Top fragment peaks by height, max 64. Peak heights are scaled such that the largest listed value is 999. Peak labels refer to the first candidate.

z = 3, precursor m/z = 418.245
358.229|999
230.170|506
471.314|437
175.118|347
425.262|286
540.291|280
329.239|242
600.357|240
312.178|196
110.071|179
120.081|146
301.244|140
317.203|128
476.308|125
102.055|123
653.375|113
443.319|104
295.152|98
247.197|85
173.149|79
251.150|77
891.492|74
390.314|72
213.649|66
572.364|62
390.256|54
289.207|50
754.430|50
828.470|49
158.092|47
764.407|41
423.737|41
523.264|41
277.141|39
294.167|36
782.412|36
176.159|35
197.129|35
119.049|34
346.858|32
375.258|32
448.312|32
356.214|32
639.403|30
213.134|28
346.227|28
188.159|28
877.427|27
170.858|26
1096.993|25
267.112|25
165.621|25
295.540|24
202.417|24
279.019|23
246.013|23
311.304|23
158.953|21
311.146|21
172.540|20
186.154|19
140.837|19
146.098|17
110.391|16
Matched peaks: 175.12 y1; 312.18 y2; 425.26 y3; 213.13 y3²⁺; 540.29 y4; 653.38 y5; 782.41 y6; 358.23 b1; 471.31 b2; 600.36 b3; 828.47 b5; 158.09 y1-NH3; 294.17 y2-H2O; 295.15 y2-NH3; 523.26 y4-NH3; 764.41 y6-H2O; 443.32 a2; 572.36 a3; 251.15 int LH; 102.06 imm(E); 110.07 imm(H); 230.17 intact tag
Putative peptide: [+229.1629]-QIELDLHR
ID confidence: 99%
Modified residues: a TMT 6/10/11-plex tag on the N-terminus
Elemental formula: C52[13C]4H94N15[15N]O16
Calculated mass: 1251.7138 Da
Matched intensity: 67%
Backbone bonds with an ion: 7 of 7
Observed mass: 1251.713 Da
Order taken from the database: none

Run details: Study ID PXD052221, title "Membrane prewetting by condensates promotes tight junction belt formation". The sample was taken from Canis lupus familiaris. Sample conditions: strain: MDCK-II. Digestion was done with trypsin. The experiment used Orbitrap Fusion Lumos as its mass spectrometer.